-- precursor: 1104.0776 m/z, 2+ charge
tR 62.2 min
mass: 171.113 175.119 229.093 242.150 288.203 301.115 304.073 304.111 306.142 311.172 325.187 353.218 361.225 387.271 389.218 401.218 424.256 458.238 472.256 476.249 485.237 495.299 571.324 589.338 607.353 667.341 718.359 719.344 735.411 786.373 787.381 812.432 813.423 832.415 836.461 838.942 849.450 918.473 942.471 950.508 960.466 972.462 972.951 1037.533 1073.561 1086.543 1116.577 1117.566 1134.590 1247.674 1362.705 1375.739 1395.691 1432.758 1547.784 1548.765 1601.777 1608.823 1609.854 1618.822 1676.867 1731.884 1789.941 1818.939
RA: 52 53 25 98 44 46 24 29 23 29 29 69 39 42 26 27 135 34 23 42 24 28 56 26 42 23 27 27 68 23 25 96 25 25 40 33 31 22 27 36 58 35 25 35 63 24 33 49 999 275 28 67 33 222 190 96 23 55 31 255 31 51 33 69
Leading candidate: AVAFSIADGQLPSNTGAGYVIR (confidence 99%)
PTMs: none | Elemental formula: C98H155N27O31 | Calculated monoisotopic mass: 2206.1382 Da | Error: +1.1 ppm | Bonds covered: 18 of 21 | Precursor neutral mass: 2206.141 Da | Order taken from the database: A1-V2, G16-A17, G18-Y19
Labelled peaks:
mz,ion
175.119,y1 +R
288.203,y2 +I
387.271,y3 +V
607.353,y5 +GY
735.411,y7 +GA
836.461,y8 +T
950.508,y9 +N
1037.533,y10 +S
1134.590,y11 +P
1247.674,y12 +L
1375.739,y13 +Q
1432.758,y14 +G
1547.784,y15 +D
1618.822,y16 +A
1731.884,y17 +I
1818.939,y18 +S
171.113,b2 +AV
242.150,b3 +A
389.218,b4 +F
476.249,b5 +S
589.338,b6 +I
832.415,b9 +ADG
960.466,b10 +Q
1073.561,b11 +L
1116.577,y11-18
1117.566,y11-17
1601.777,y16-17
458.238,b5-18
571.324,b6-18
942.471,b10-18
361.225,a4
301.115,int DGQ
306.142,int AFS

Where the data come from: The sample was obtained from Maribacter sp. MAR_2009_72. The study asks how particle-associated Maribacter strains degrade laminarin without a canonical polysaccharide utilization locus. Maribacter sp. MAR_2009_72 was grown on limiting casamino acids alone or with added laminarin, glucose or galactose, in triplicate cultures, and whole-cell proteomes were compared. Sample details: strain: MAR_2009_72 (DSM 29384); material: cells; medium: HaHa_100V with 0.3 g/L casamino acids; treatment: galactose; dose: 2 g/L; time: harvest at OD600 0.25. The protease here was trypsin. Acquired on Q Exactive HF with HCD.